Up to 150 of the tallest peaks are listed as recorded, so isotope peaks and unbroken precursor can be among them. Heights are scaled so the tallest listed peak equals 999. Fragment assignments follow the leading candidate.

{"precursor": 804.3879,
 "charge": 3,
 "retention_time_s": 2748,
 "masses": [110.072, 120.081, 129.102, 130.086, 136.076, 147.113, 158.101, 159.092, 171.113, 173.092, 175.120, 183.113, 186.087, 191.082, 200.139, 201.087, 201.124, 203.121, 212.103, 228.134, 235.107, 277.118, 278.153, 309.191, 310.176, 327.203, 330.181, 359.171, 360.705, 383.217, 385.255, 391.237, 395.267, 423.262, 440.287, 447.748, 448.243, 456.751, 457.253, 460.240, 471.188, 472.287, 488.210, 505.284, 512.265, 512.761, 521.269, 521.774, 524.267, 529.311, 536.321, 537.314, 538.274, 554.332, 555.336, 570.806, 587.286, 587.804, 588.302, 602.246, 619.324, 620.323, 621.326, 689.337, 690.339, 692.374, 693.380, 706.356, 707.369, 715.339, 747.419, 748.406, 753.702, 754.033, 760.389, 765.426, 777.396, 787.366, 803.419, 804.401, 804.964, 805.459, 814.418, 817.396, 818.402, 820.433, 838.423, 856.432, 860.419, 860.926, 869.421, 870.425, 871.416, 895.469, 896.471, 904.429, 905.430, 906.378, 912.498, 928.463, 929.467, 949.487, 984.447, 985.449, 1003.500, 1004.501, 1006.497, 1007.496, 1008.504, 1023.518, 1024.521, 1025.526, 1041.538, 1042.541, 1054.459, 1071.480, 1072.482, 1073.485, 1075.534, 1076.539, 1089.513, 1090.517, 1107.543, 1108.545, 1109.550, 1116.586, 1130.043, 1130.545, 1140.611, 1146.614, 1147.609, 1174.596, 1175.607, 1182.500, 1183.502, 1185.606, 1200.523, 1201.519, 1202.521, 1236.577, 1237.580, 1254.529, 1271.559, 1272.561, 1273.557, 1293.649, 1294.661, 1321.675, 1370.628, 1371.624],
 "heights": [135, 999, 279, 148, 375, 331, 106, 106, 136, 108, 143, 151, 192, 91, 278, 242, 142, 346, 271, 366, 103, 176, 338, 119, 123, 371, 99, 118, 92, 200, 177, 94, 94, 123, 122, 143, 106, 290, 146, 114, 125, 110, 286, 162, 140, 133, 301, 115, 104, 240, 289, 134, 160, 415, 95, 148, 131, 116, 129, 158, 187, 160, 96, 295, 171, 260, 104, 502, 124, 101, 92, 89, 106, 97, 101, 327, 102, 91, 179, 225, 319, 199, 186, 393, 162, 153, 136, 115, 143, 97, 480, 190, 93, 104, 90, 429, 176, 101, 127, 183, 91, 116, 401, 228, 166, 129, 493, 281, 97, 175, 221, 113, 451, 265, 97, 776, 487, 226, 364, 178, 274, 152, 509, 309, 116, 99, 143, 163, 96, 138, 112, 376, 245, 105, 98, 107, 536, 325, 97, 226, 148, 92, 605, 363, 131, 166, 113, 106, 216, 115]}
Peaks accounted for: Imm-F at 120.081; y_1-H2O at 129.102; y_1-NH3 at 130.086; Imm-Y at 136.076; y_1 at 147.113; int(VA) at 171.113; int(AE-CO) at 173.092; a_2 at 200.139; int(AE) at 201.087; int(NP) at 212.103; b_2 at 228.134; int(FE) at 277.118; y_2 at 278.153; b_3-H2O at 309.191; b_3-NH3 at 310.176; b_3 at 327.203; int(PNF) at 359.171; y_3 at 391.237; b_4-NH3 at 423.262; b_4 at 440.287; y_4 at 505.284; b_5-H2O at 536.321; b_5 at 554.332; b_5 isotope at 555.336; int(PNFEV) at 587.286; y_5 at 619.324; y_6 at 706.356; b_7-H2O at 747.419; b_7-NH3 at 748.406; b_7 at 765.426; y_7 at 869.421; y_7 isotope at 870.425; b_8-NH3 at 895.469; b_8-NH3 isotope at 896.471; b_8 at 912.498; y_8 at 984.447; y_8 isotope at 985.449; b_9-H2O at 1023.518; b_9-NH3 at 1024.521; b_9-NH3 isotope at 1025.526; b_9 at 1041.538; b_9 isotope at 1042.541; y_9-NH3 at 1054.459; y_9 at 1071.480; y_9 isotope at 1072.482; y_9 2nd isotope at 1073.485; b_10 at 1140.611; y_10 at 1200.523; y_10 isotope at 1201.519; y_10 2nd isotope at 1202.521; y_11-NH3 at 1254.529; y_11 at 1271.559; y_11 isotope at 1272.561; y_11 2nd isotope at 1273.557; y_12 at 1370.628; y_12 isotope at 1371.624
Peptide call: QVVINPNFEVAESDYSNNIMK (almost certain, 99%)
Mods: none
Formula: C105H163N27O36S
Precursor mass error: -2.3 ppm
Cleavages seen: 18 of 20
Source protein: Lysyl oxidase homolog 2 (LOXL2, Q9Y4K0)
Residues: 711-731
Residues the ladder does not order: Q1-V2, P6-N7

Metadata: Sample organism: Homo sapiens. Fragmented using HCD.